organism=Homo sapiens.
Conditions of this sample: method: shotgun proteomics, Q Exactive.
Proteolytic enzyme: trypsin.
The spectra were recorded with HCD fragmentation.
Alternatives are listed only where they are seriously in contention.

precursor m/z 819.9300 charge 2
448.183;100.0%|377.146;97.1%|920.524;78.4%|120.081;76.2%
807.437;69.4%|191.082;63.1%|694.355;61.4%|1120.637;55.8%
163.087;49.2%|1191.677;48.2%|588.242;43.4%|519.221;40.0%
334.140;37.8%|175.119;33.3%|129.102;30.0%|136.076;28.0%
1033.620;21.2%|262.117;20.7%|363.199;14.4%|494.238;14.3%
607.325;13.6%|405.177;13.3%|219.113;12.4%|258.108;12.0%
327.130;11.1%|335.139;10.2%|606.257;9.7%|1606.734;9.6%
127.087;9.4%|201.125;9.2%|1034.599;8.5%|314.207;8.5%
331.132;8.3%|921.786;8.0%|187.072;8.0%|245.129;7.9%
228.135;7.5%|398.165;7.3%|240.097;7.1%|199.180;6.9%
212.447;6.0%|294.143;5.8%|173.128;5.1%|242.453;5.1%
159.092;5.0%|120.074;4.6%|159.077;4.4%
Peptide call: (carb)-FADAASLLLSLMTSR
Conf.: 0.99
Calculated monoisotopic mass: 1637.8447 Da | Error: +0.5 ppm | Intensity explained: 80% | Source protein: Nuclear pore complex protein Nup85 (NUP85, Q9BW27) | Position in protein: 553-567 | Protein's organism: Homo sapiens | Order not fixed by the main ion series: T13-S14
Annotation: 120.081 immonium F; 159.077 int. AS; 163.087 a1+; 173.128 int. SL-CO; 175.119 y1+; 187.072 int. AD; 191.082 b1+; 201.125 int. SL; 245.129 y2-NH3+; 258.108 int. ADA; 262.117 b2+; 314.207 int. SLL; 363.199 y3+; 377.146 b3+; 448.183 b4+; 494.238 y4+; 519.221 b5+; 588.242 b6-H2O+; 606.257 b6+; 607.325 y5+; 694.355 y6+; 807.437 y7+; 920.524 y8+; 1033.620 y9+; 1120.637 y10+; 1191.677 y11+